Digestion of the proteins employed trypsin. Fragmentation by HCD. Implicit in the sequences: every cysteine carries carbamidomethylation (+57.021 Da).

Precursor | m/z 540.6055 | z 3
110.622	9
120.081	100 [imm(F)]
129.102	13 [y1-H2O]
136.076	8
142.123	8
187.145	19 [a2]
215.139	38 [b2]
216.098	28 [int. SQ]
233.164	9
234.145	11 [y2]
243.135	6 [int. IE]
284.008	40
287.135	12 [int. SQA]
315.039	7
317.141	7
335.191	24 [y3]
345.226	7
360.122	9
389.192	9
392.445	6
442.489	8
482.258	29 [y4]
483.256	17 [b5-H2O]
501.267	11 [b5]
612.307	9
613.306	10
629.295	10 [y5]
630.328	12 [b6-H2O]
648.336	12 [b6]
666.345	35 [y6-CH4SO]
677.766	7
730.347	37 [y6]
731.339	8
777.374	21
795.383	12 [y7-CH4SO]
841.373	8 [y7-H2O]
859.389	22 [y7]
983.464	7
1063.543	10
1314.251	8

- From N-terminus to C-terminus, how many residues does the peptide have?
  The peptide has 14 residues.

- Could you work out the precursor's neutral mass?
  Mass (neutral) 1618.795 Da, computed as (m/z − 1.00728) × 3.

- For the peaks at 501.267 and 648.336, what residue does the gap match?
  The residue mass of phenylalanine (F) is 147.068, which matches the gap of 147.069.

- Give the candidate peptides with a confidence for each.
  LTSQAFIETM[+15.9949]FTSK, near certain

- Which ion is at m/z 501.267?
  That peak, m/z 501.267, is b5: the first 5 residues (LTSQA), charge 1+.

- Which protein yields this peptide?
  Xaa-Pro aminopeptidase 3 (XPNPEP3, Q9NQH7), residues 261 to 274.

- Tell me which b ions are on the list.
  b2, b5 and b6.

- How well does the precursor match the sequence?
  The m/z calculates to 540.6044, so the error is +2.1 ppm.